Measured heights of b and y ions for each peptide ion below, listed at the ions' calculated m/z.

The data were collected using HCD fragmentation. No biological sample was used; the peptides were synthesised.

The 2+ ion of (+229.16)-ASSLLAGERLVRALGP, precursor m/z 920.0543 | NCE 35
#1 116.071   92 [y1]
#2 173.092   255 [y2]
#3 301.207   540 [b1]
#4 388.239   133 [b2]
#5 475.271   347 [b3]
#6 513.314   224 [y5]
#7 557.825   143 [b9^2+]
#8 588.355   550 [b4]
#9 626.380   163 [y12^2+]
#10 682.922   163 [y13^2+]
#11 701.440   459 [b5]
#12 725.467   438 [y7]
#13 741.951   999 [b12^2+]
#14 769.954   163 [y15^2+]
#15 772.477   428 [b6]
#16 777.470   306 [b13^2+]
#17 829.498   143 [b7]
#18 834.012   601 [b14^2+]
#19 862.523   744 [b15^2+]
#20 881.568   560 [y8]
#21 958.541   662 [b8]
#22 1138.669   163 [y11]

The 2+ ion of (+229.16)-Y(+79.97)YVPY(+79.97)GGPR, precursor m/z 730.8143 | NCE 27
#1 175.119   200 [y1]
#2 272.172   270 [y2]
#3 329.193   120 [y3]
#4 386.215   210 [y4]
#5 473.200   220 [b1]
#6 629.244   50 [y5]
#7 636.263   280 [b2]
#8 726.297   829 [y6]
#9 735.332   999 [b3]
#10 825.365   180 [y7]
#11 988.429   130 [y8]
#12 1075.414   80 [b5]
#13 1132.436   80 [b6]
#14 1189.457   150 [b7]

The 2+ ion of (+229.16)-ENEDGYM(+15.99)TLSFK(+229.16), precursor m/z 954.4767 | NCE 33
#1 359.213   300 [b1]
#2 376.276   450 [y1]
#3 473.256   140 [b2]
#4 523.344   310 [y2]
#5 602.298   190 [b3]
#6 610.376   420 [y3]
#7 717.325   999 [b4]
#8 723.460   220 [y4]
#9 774.347   130 [b5]
#10 824.508   160 [y5]
#11 937.410   180 [b6]
#12 971.543   30 [y6]
#13 1084.445   30 [b7]
#14 1185.493   30 [b8]
#15 1191.628   80 [y8]
#16 1298.577   20 [b9]
#17 1306.655   20 [y9]
#18 1385.609   20 [b10]

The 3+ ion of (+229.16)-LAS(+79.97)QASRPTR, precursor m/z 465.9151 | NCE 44
#1 175.119   999 [y1]
#2 187.113   90 [y3^2+]
#3 276.167   110 [y2]
#4 308.680   50 [y5^2+]
#5 343.254   689 [b1]
#6 344.198   80 [y6^2+]
#7 373.219   949 [y3]
#8 408.228   80 [y7^2+]
#9 414.291   350 [b2]

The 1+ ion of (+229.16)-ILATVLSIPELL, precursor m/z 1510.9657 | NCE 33
#1 343.254   220 [b1]
#2 456.338   285 [b2]
#3 471.281   121 [y4]
#4 527.375   329 [b3]
#5 628.423   615 [b4]
#6 727.492   724 [b5]
#7 840.576   999 [b6]
#8 927.608   966 [b7]
#9 1040.692   110 [b8]

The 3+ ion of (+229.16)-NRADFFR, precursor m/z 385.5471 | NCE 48
#1 175.119   999 [y1]
#2 250.661   340 [b2^2+]
#3 286.179   50 [b3^2+]
#4 322.187   310 [y2]
#5 343.693   719 [b4^2+]
#6 344.213   430 [b1]
#7 406.214   10 [y6^2+]
#8 469.256   430 [y3]
#9 500.314   20 [b2]
#10 571.351   10 [b3]
#11 584.283   100 [y4]
#12 655.320   80 [y5]
#13 686.378   20 [b4]

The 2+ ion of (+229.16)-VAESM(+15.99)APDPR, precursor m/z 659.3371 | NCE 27
#1 175.119   10 [y1]
#2 272.172   999 [y2]
#3 329.239   20 [b1]
#4 529.318   10 [b3]
#5 834.423   20 [b6]
#6 1046.503   300 [b8]